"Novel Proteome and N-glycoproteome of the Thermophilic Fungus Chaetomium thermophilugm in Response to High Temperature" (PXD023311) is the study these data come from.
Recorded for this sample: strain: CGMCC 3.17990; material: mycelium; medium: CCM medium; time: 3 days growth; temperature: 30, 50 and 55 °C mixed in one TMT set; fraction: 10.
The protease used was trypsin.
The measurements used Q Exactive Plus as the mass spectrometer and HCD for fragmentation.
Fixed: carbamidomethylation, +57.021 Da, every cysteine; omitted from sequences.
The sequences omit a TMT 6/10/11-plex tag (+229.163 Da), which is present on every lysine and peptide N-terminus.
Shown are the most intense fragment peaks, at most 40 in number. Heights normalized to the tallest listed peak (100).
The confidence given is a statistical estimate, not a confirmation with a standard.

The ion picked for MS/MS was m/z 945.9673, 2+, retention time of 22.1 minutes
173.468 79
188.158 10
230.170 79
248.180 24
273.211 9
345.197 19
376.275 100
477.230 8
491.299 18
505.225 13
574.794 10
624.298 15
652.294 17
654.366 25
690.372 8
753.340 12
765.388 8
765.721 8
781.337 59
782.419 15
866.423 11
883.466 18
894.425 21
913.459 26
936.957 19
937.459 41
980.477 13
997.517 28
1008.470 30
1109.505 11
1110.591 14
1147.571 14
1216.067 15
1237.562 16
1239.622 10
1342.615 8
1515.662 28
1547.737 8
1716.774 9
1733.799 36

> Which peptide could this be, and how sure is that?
{"DCFELNTQYDK": 0.99}

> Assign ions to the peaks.
230.170 -> tag ion, 345.197 -> b1, 376.275 -> y1, 477.230 -> a2, 491.299 -> y2, 505.225 -> b2, 624.298 -> a3, 652.294 -> b3, 654.366 -> y3, 753.340 -> a4, 765.388 -> y4-17, 781.337 -> b4, 782.419 -> y4, 866.423 -> a5, 883.466 -> y5, 894.425 -> b5, 936.957 -> p-18^2, 937.459 -> p-17^2, 980.477 -> y6-17, 997.517 -> y6, 1008.470 -> b6, 1109.505 -> b7, 1110.591 -> y7, 1237.562 -> b8, 1239.622 -> y8, 1515.662 -> b10

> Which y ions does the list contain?
y1, y2, y3, y4, y5, y6, y7 and y8.

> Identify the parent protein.
Exportin-1 C-terminal domain-containing protein (CTHT_0002400, G0RZB7, Chaetomium thermophilum), residues 974 to 984.

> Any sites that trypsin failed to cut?
Missed cleavages: none.

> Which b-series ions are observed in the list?
b1, b2, b3, b4, b5, b6, b7, b8 and b10.